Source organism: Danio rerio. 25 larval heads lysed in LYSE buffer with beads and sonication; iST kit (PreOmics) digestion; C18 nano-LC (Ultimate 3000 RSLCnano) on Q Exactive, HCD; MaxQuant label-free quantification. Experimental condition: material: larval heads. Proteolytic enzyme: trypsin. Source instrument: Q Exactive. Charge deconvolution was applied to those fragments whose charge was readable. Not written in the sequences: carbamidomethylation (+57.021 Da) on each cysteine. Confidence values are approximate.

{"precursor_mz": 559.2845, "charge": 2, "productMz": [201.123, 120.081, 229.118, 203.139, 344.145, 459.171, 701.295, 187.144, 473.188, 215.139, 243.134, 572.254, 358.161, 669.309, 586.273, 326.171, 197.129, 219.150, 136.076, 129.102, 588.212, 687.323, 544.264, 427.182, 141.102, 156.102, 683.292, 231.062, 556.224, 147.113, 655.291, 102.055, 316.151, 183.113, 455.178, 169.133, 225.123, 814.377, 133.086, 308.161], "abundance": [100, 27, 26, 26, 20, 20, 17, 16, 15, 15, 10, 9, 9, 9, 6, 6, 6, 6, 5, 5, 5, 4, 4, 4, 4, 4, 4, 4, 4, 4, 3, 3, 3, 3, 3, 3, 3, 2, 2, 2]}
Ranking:
- DIDDLELTLA - very weak, 35%
- DIDDLEITLA - very weak, 30%
- DLDDLEITLA - very weak, 30%
These differ only by I and L, which have the same mass.
Measured neutral mass: 1116.554 Da
Assignments for the leading candidate: y2 at 203.14 | b2 at 229.12 | b3 at 344.15 | b4 at 459.17 | b5 at 572.25 | b6 at 701.30 | b7 at 814.38 | b6-H2O at 683.29 | a2 at 201.12 | a3 at 316.15 | a5 at 544.26 | int. LT-CO at 187.14 | int. LT-H2O at 197.13 | int. LT at 215.14 | int. LE-H2O at 225.12 | int. DD at 231.06 | int. LE at 243.13 | int. DLE at 358.16 | int. DDLE at 473.19 | E immonium at 102.06